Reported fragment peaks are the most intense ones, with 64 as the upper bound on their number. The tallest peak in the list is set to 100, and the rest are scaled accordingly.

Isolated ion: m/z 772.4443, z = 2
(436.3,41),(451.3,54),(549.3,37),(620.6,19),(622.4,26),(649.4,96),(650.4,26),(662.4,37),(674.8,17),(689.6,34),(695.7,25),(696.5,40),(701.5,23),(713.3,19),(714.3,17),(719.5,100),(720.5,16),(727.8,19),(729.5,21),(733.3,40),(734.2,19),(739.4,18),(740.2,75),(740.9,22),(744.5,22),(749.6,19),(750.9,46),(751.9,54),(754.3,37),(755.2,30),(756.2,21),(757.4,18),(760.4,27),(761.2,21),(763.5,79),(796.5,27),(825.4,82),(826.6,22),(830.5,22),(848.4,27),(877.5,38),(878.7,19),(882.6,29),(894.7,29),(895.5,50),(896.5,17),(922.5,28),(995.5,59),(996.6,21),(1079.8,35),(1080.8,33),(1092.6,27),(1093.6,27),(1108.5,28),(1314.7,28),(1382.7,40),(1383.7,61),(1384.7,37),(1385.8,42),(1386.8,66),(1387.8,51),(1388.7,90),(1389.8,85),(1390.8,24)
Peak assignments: 436.3 = b1 | 451.3 = y1 | 549.3 = b2 | 662.4 = y3 | 696.5 = b3 | 719.5 = y4 | 720.5 = y4+i | 763.5 = precursor-H2O^2 | 825.4 = b4 | 848.4 = y5 | 882.6 = b5 | 995.5 = y6 | 996.6 = y6+i | 1108.5 = y7
Suggested sequence: [+304.2071]-MIFEGPNK[+304.2071] [0.99]
Elemental formula: C58[13C]14H116N12[15N]4O18S | Calculated mass: 1542.8725 Da | Error: +1.0 ppm | Intensity explained: 28% | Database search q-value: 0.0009 | Source protein: Pre-mRNA cleavage complex 2 protein Pcf11 (PCF11, O94913) | Protein positions: 768-775 | Species: Homo sapiens

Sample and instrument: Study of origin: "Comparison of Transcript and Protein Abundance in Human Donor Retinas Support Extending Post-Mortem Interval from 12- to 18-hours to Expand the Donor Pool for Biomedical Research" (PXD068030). Source organism: Homo sapiens. Sample details: material: retina (macular punch inferior to fovea); mixed in multiplex: post-mortem interval 12 h and 18 h, 7 donors; fraction: high pH fraction 32% acetonitrile. Cleavage enzyme: trypsin. The instrument was Orbitrap Eclipse, and the fragmentation method was CID. Expect fragment mass errors of up to 0.5 m/z.